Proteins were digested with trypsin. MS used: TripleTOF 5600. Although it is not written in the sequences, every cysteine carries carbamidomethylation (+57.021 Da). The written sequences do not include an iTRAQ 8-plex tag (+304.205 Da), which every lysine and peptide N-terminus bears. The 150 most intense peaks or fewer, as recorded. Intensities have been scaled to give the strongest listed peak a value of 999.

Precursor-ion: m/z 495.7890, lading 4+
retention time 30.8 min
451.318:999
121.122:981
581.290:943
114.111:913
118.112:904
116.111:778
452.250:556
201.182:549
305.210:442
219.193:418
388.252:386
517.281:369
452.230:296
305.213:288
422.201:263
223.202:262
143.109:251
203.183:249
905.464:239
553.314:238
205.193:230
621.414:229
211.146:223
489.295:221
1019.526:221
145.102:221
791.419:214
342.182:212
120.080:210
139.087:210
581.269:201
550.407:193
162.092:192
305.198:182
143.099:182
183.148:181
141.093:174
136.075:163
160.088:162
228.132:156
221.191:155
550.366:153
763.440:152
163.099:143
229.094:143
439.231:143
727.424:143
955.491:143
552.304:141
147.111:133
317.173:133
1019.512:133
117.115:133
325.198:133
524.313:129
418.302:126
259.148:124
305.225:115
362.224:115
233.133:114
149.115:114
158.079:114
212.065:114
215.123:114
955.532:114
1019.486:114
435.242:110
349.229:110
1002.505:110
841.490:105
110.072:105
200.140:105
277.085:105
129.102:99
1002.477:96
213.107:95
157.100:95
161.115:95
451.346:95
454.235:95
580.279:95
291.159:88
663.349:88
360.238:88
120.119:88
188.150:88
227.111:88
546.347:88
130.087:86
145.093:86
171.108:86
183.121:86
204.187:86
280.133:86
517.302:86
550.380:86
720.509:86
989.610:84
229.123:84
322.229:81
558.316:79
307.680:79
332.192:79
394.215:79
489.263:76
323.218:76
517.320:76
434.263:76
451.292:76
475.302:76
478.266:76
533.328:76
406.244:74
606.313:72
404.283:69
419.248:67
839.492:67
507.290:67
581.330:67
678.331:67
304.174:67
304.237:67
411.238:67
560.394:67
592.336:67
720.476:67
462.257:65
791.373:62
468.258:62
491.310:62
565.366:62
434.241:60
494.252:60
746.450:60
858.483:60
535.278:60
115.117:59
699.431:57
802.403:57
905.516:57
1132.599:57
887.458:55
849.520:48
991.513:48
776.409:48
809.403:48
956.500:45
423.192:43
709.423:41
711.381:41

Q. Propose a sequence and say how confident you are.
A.
  M(ox)EPLNNLQVAVK	99%

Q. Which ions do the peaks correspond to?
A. {"451.318": "y1+", "550.380": "y2+", "621.414": "y3+", "720.476": "y4+", "452.250": "b1+", "581.290": "b2+", "678.331": "b3+", "791.419": "b4+", "905.464": "b5+", "1019.512": "b6+", "1132.599": "b7+", "727.424": "b4-CH4SO+", "887.458": "b5-H2O+", "1002.477": "b6-NH3+", "991.513": "a6+", "439.231": "internal PLNN", "305.210": "intact tag", "114.111": "reporter ion", "115.117": "reporter ion", "116.111": "reporter ion", "117.115": "reporter ion", "118.112": "reporter ion", "120.119": "reporter ion", "121.122": "reporter ion"}

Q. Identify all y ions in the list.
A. y1, y2, y3 and y4.